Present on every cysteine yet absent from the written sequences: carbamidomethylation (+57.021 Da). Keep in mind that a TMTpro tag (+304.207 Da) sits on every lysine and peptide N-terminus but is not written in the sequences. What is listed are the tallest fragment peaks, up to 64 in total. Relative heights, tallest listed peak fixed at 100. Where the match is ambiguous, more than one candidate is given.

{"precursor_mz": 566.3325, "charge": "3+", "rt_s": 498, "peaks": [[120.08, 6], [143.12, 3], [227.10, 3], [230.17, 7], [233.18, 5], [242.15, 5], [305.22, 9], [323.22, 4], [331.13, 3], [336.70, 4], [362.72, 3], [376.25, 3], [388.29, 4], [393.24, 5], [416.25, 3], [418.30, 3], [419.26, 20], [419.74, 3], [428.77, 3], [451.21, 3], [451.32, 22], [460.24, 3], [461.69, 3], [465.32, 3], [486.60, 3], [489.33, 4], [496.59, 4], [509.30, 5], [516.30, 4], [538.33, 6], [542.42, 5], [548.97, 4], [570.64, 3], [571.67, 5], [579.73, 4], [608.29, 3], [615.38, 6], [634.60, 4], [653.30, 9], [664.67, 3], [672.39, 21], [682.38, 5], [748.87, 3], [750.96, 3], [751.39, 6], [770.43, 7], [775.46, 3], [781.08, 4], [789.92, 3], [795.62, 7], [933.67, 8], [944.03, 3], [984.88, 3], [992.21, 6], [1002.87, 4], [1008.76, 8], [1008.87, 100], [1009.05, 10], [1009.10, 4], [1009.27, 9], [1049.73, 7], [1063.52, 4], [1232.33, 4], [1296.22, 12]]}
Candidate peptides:
1. NPVGIAAGFDK - 99%
Calculated monoisotopic mass: 1695.9805 Da
From protein: Dihydroorotate dehydrogenase (quinone), mitochondrial (DHODH, Q02127)
Location: 89-99
Protein's organism: Homo sapiens
Order not shown by the fragments: I5-A7, G8-D10
Peaks accounted for:
ion	m/z
imm. F	120.08
intact tag	305.22
b1	419.26
y1	451.32
b2	516.30
b3	615.38
b4	672.39
y4	770.43

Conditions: Derived from Homo sapiens. Sample details: run type: fraction series; material: spinal cord tissue; extract: high-pH reversed-phase peptide fraction; fraction: 06. For digestion, trypsin was used. The instrument in this experiment was Orbitrap Astral; ions were fragmented by HCD.